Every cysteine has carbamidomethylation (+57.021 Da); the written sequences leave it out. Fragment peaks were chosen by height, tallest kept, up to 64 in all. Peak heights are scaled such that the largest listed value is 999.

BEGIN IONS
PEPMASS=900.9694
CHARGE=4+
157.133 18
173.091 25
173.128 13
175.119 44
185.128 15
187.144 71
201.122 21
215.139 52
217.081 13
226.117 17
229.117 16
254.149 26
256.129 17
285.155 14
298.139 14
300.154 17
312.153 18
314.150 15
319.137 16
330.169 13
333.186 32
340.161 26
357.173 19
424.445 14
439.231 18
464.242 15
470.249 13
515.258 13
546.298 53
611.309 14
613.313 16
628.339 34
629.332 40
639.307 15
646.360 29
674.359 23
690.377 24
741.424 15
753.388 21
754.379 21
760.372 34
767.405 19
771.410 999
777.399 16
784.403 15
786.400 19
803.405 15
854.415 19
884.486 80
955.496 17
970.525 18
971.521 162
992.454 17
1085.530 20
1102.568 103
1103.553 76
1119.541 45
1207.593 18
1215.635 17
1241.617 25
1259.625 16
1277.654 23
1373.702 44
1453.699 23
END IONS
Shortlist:
1. TLFGNLM[Oxidation]SSSVSALDTVTTTALGTLMSIPQNVSAR as its M+1 isotope | 85%
PTMs: oxidation on M7; Elemental formula: C153H259N41O54S2; Share of listed intensity explained: 76%; Backbone bonds with an ion: 12 of 34; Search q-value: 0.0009; Taxon: Cricetulus griseus
Interpreted peaks:
ion	m/z
int(AL-CO)	157.133
int(TA)	173.091
int(TV-CO)	173.128
y1	175.119
int(AL)	185.128
a2	187.144
int(TV)	201.122
b2	215.139
int(DT)	217.081
int(PQ)	226.117
int(LD)	229.117
int(GNL)	285.155
int(ALD)	300.154
int(FGN)	319.137
y3	333.186
int(PQN)	340.161
int(PQNV)	439.231
b5-H2O	515.258
y5	546.298
b6-H2O	628.339
b6-NH3	629.332
b6	646.360
y6	674.359
y7-H2O	753.388
y7-NH3	754.379
y7	771.410
y8	884.486
y9	971.521
y10-NH3	1085.530
y10	1102.568
y11	1215.635
y13	1373.702

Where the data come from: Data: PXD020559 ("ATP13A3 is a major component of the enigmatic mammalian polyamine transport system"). The sample was taken from Cricetulus griseus. The study asks why mutant Chinese hamster ovary cells (CHO-MG) take up less polyamine and resist the polyamine synthesis inhibitor MGBG. Label-free membrane proteomics compared four biological replicates each of wild-type CHO and CHO-MG cells, alongside genome sequencing and knockdown or complementation of ATP13A3. Sample details: strain: CHO cells; material: cells; extract: membrane fraction. The protease here was trypsin. The data come from Q Exactive HF. Fragments with a clear isotope pattern were recalculated as singly charged ions.